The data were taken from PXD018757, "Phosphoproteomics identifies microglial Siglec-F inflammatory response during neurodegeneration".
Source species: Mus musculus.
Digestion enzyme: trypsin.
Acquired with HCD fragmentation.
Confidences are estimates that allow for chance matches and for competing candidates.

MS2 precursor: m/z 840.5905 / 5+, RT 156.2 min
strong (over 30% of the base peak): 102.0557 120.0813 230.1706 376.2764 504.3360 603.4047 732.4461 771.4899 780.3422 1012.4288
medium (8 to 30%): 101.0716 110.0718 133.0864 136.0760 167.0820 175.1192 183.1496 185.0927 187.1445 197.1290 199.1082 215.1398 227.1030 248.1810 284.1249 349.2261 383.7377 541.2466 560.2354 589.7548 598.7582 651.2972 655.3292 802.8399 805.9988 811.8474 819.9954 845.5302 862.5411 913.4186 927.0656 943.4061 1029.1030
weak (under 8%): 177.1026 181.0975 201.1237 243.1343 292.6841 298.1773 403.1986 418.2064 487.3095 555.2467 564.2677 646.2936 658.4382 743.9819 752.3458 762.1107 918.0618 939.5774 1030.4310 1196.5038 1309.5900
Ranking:
- (tmt)-SSC(cam)SEYS(ph)PSIES(ph)DPEGFEIS(ph)PEK(tmt)IIEVQK(tmt)	moderate
- (tmt)-SSC(cam)SEYSPS(ph)IES(ph)DPEGFEIS(ph)PEK(tmt)IIEVQK(tmt)	very low
These differ only in where the modification sits.
Source protein: Protein piccolo (Pclo, Q9QYX7) | Location: 1789-1817 | Organism: Mus musculus
Explained peaks for the first candidate:
y1 +K(tmt) 376.28
y2 +Q 504.34
y3 +V 603.40
y4 +E 732.45
y5 +I 845.53
y7(2+) +K(tmt)I 658.44
y9(2+) +PE 771.49
b3 +(tmt)-SSC(cam) 564.27
b4 +S 651.30
b5 +E 780.34
b6 +Y 943.41
y2-17 487.31
y10-98(2+) 806.00
y11-98(2+) 862.54
y12-98(2+) 927.07
y14-98(2+) 1029.10
b7-98 1012.43
b9-98 1196.50
b10-98 1309.59
a5 752.35
int(PS-18) 167.08
int(PS) 185.09
int(PE-28) 199.11
int(SI) 201.12
int(IE-28) 215.14
int(PE) 227.10
int(IE) 243.13
int(PEG) 284.12
int(PSI) 298.18
int(PEGFE) 560.24
int(PEK(tmt)IIE) 939.58
Imm-Q 101.07
Imm-E 102.06
Imm-F 120.08
Imm-Y 136.08
intact tag 230.17